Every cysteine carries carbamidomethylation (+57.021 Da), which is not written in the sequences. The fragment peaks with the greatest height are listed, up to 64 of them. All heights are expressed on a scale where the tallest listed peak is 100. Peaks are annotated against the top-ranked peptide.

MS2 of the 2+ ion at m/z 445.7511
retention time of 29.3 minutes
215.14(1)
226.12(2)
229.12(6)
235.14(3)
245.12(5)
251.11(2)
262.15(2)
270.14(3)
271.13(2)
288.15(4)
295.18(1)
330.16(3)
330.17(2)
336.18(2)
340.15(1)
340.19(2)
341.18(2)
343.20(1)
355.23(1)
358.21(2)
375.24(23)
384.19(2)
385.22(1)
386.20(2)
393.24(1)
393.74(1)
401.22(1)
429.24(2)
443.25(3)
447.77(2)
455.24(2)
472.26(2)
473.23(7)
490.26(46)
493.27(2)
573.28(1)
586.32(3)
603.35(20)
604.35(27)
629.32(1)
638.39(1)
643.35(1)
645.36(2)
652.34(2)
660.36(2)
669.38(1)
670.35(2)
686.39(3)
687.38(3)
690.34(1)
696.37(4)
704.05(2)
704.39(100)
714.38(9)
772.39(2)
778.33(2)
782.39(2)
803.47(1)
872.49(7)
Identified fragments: internal LD = 229.12, y2-NH3 = 245.12, y2 = 262.15, b3-H2O = 270.14, b3 = 288.15, y3-NH3 = 358.21, y3 = 375.24, y7-H2O(2+) = 393.24, y4-H2O = 472.26, y4-NH3 = 473.23, y4 = 490.26, y5-NH3 = 586.32, y5 = 603.35, y6-H2O = 686.39, y6-NH3 = 687.38, y6 = 704.39, y7 = 803.47
Plausible peptides:
* SVTLDLSR | 99%
PTMs: none
Error: +0.8 ppm
Bond coverage: 6 of 7
Source protein: Dual-specificity RNA methyltransferase RlmN (rlmN, B8GXM4)
Protein's organism: Caulobacter vibrioides

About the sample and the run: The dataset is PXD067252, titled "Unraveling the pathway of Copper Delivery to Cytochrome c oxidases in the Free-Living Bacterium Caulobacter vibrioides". In terms of species, the sample is from Caulobacter vibrioides NA1000. Sample conditions: strain: NA1000; material: whole cells. The digest was prepared with trypsin. Mass spectrometer used: timsTOF Pro.